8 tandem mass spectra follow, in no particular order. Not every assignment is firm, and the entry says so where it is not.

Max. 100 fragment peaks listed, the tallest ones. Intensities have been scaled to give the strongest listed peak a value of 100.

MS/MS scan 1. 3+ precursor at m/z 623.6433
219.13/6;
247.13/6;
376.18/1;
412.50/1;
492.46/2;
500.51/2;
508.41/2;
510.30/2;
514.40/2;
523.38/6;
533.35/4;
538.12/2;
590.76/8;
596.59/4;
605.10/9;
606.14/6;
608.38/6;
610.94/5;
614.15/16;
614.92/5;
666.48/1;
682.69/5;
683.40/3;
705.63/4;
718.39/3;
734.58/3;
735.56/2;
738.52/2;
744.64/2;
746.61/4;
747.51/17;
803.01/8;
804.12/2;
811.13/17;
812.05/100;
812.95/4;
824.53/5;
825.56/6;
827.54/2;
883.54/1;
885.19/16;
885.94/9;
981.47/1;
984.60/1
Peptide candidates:
  VFEEDALSWEDK(+8)LNR(+10) (fairly high, 85%)
PTMs: a heavy SILAC label on K12 and a heavy SILAC label on R15 | Elemental formula: C70[13C]12H123N15[15N]6O28 | Backbone bonds with an ion: 4 of 14 | Taxon: Homo sapiens | Measured neutral mass: 1867.908 Da | Residues the ladder does not order: E4-L7, S8-R15
Peak assignments: 219.13 (a2); 247.13 (b2); 533.35 (y8^2); 590.76 (y14^3); 738.52 (y12-18^2); 747.51 (y12^2); 803.01 (y13-18^2); 812.05 (y13^2); 885.19 (y14^2)

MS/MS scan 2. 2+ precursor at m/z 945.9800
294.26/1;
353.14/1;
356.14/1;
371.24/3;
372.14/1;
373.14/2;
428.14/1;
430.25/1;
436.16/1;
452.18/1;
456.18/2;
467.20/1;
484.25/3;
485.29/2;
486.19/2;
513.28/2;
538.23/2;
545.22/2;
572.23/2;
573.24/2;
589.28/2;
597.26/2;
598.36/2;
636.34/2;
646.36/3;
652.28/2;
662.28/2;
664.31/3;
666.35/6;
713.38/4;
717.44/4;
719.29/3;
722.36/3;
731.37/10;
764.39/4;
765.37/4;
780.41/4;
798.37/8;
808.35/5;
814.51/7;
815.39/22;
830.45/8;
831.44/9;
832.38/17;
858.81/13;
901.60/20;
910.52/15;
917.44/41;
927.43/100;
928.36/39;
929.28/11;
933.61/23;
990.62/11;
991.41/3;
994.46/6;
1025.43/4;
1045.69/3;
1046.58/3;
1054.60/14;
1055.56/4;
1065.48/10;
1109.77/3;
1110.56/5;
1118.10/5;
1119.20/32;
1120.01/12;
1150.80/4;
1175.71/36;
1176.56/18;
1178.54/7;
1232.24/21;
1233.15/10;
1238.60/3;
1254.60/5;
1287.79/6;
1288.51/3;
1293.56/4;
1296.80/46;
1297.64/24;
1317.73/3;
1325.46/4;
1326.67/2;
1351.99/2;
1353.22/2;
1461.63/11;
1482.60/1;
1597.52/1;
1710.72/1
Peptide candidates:
  SSSPAPADIAQTVQEDLR(+6) (fairly high, 90%)
PTMs: a heavy SILAC label on R18 | Elemental formula: C72[13C]6H129N23O31 | Backbone bonds with an ion: 10 of 17 | Taxon: Homo sapiens | Measured neutral mass: 1889.945 Da | Residues the ladder does not order: P4-A5, P6-A7, T12-V13, Q14-D16, L17-R18
Peak assignments: 294.26 (y2); 666.35 (y5); 713.38 (b8); 731.37 (y13^2); 798.37 (a9); 808.35 (b9-18); 815.39 (y15^2); 858.81 (y16^2); 994.46 (y8); 1025.43 (b11); 1065.48 (y9); 1178.54 (y10); 1293.56 (y11); 1461.63 (y13)

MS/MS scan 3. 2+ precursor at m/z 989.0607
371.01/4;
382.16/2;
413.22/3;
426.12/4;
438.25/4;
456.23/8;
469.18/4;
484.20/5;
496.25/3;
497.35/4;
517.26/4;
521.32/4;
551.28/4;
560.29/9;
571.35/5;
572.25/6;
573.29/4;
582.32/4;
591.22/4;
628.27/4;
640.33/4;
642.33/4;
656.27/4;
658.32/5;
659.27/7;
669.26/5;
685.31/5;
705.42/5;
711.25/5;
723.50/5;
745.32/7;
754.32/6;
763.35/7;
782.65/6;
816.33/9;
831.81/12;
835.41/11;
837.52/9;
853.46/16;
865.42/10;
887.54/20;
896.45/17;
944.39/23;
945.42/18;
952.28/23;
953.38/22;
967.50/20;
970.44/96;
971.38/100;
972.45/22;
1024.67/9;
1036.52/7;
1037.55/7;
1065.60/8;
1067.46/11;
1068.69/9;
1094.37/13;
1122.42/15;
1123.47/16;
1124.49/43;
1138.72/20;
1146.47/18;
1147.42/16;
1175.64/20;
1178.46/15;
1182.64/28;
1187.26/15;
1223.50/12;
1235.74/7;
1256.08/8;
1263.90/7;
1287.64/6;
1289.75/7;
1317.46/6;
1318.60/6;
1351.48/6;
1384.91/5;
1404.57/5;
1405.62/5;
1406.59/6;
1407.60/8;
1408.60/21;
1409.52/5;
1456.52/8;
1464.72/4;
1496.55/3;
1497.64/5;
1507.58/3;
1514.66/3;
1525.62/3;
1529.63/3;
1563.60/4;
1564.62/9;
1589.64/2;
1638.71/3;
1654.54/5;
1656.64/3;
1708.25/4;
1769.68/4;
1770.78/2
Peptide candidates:
  ITVVGVGQVGMAC(cam)AISILGK(+4) (high, 99%)
PTMs: carbamidomethylation on C13 and a SILAC label on K20 | Elemental formula: C86H149[2H]4N23O25S2 | Backbone bonds with an ion: 11 of 19 | Taxon: Homo sapiens | Measured neutral mass: 1976.107 Da | Residues the ladder does not order: I1-V4, M11-A12, A14-I15, S16-I17, L18-K20
Peak assignments: 413.22 (b4); 521.32 (y5); 551.28 (b6-18); 705.42 (y7); 835.41 (b9-18); 853.46 (b9); 865.42 (y8); 1067.46 (y10); 1094.37 (b12-18); 1124.49 (y11); 1223.50 (y12); 1351.48 (y13); 1408.60 (y14); 1409.52 (y14 13C); 1456.52 (b15); 1507.58 (y15); 1525.62 (b16-18); 1564.62 (y16); 1638.71 (b17-18); 1656.64 (b17)

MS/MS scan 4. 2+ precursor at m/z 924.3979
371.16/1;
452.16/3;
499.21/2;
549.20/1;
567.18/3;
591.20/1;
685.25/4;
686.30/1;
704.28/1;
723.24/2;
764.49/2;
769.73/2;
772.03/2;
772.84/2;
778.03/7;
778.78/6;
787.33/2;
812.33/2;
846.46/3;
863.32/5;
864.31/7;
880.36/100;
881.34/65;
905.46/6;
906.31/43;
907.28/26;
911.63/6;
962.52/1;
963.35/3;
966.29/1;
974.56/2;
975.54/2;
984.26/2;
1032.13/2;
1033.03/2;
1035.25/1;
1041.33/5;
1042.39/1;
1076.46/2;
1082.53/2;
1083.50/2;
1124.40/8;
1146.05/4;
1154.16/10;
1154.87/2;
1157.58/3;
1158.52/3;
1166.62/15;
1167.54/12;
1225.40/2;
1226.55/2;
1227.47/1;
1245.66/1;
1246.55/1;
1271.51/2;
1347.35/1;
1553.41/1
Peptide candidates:
  FFDC(cam)DSLVC(cam)LC(cam)EFK(+8) (fairly high, 90%)
PTMs: carbamidomethylation on C4, carbamidomethylation on C9, carbamidomethylation on C11 and a heavy SILAC label on K14 | Elemental formula: C75[13C]6H118N16[15N]2O25S3 | Backbone bonds with an ion: 3 of 13 | Taxon: Homo sapiens | Measured neutral mass: 1846.781 Da | Residues the ladder does not order: F1-D5, S6-L7, C9-K14
Peak assignments: 685.25 (b5); 846.46 (y6-18); 864.31 (y6); 963.35 (y7)

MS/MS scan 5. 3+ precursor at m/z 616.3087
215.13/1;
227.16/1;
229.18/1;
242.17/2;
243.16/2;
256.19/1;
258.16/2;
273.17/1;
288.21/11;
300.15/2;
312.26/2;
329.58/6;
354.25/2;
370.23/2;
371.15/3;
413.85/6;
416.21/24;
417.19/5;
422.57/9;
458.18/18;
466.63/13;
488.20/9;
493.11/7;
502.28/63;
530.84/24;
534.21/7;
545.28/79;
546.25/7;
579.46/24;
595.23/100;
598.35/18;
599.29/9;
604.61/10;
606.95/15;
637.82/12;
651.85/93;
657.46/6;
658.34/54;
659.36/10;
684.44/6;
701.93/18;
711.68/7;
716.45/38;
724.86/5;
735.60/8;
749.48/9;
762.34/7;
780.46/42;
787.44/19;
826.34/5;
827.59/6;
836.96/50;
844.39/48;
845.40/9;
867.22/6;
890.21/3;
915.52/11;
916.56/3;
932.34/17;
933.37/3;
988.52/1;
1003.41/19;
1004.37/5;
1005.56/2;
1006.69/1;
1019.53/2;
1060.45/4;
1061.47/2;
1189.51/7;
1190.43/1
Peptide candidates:
  NYW(diox)YFTPANLEKLR (medium, 80%)
Measured neutral mass: 1845.904 Da
Peak assignments: 288.21 (y2); 416.21 (y3); 417.19 (y3 13C); 422.57 (y7^2); 545.28 (y4); 546.25 (y4 13C); 595.23 (b9^2 or y10^2); 651.85 (b10^2); 658.34 (y5); 659.36 (y5 13C); 716.45 (b11^2); 780.46 (b12^2); 836.96 (b13^2); 890.21 (b6-17); 1004.37 (b7); 1005.56 (b7 13C); 1189.51 (b9); 1190.43 (b9 13C)

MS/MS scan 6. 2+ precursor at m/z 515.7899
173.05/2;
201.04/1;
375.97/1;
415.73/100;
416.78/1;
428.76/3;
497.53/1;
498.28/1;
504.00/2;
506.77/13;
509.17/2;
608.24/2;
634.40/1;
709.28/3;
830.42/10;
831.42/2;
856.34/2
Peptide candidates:
  SLPVEEQPK(+4) (medium, 65%)
Measured neutral mass: 1029.565 Da
Peak assignments: 415.73 (y7^2); 506.77 (p-18^2); 830.42 (y7); 831.42 (y7 13C)

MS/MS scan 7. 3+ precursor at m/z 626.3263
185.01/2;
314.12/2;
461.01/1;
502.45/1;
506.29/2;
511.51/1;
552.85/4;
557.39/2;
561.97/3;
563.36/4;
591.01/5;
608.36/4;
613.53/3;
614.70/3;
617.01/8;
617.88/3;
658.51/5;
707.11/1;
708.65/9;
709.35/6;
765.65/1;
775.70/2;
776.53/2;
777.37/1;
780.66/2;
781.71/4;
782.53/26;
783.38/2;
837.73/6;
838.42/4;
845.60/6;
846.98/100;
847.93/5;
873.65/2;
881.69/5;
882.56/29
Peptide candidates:
  IAEFTTNLTEEEEK(+4)SK(+4) (fairly high, 90%)
PTMs: a SILAC label on K14 and a SILAC label on K16 | Elemental formula: C80H121[2H]8N19O32 | Backbone bonds with an ion: 5 of 15 | Taxon: Homo sapiens | Measured neutral mass: 1875.957 Da | Residues the ladder does not order: T6-K16
Peak assignments: 658.51 (y11^2); 708.65 (y12^2); 782.53 (y13^2); 846.98 (y14^2); 882.56 (y15^2)

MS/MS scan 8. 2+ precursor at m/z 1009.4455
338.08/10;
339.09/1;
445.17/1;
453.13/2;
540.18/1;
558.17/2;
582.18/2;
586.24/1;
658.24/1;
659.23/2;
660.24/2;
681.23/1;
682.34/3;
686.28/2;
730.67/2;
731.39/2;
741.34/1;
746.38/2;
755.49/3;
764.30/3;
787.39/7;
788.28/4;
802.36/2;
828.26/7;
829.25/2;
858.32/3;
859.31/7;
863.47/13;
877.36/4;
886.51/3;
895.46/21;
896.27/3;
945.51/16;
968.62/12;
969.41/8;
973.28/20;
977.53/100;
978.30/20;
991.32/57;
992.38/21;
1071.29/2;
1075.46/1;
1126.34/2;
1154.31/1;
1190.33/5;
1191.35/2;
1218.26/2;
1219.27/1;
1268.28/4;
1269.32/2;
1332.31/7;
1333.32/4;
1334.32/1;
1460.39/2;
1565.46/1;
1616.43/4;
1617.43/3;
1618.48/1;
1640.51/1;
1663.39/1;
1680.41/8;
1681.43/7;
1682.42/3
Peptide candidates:
  LDSELKNMQDM(diox)VEDYR (low, 45%)
  LDSELKNM(diox)QDMVEDYR (low, 45%)
Localization is not certain.
Taxon: Homo sapiens | Measured neutral mass: 2016.876 Da
Peak assignments, taking the likeliest candidate: 338.08 (y2); 787.39 (y12^2); 895.46 (y14^2); 1218.26 (y9); 1219.27 (y9 13C); 1332.31 (y10); 1333.32 (y10 13C); 1680.41 (b14); 1681.43 (b14 13C)

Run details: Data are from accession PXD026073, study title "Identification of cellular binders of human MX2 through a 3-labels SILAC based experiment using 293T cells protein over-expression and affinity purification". Material from Homo sapiens was analysed. The digesting enzyme was trypsin. Note that the instrument was LTQ Orbitrap Velos. Fragments were measured at unit resolution, so match them within 0.5 m/z.